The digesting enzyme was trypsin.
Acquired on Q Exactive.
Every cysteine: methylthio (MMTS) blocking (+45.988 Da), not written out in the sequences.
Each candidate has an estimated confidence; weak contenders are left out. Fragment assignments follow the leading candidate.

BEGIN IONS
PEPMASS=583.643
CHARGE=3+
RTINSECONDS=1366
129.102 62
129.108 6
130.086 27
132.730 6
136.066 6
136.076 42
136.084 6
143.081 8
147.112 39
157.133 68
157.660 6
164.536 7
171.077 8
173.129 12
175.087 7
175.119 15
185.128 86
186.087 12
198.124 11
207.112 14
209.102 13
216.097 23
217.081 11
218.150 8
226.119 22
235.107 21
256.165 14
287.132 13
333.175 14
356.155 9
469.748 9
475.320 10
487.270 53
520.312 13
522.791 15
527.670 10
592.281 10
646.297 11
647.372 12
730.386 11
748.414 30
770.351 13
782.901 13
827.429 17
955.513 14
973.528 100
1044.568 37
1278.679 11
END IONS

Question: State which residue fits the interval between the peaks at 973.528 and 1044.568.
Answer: A residue mass of 71.037, that of alanine (A), matches the observed gap of 71.040.

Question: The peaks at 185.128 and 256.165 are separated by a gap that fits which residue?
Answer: gap=71.037; residue=alanine (A); residue mass=71.037

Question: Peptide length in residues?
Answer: 17 residues.

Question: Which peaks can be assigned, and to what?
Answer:
147.112	y1
475.320	y4
647.372	y6
748.414	y7
973.528	y9
487.270	y9++
1044.568	y10
522.791	y10++
1278.679	y12
782.901	y15++
185.128	b2
256.165	b3
129.102	y1-H2O
130.086	y1-NH3
955.513	y9-H2O
157.133	a2
143.081	internal AA
186.087	internal AN
198.124	internal PQ-CO
207.112	internal SF-CO
216.097	internal NT
226.119	internal PQ
235.107	internal SF
287.132	internal ANT

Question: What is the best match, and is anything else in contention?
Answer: LAANTSFAPQTGDKTVK
Reliability: secure

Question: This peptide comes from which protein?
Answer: Voltage-dependent anion-selective channel-like (LOC103520845, A0A1S4EPN2), residues 95 to 111; number of other genes with the same peptide: 1.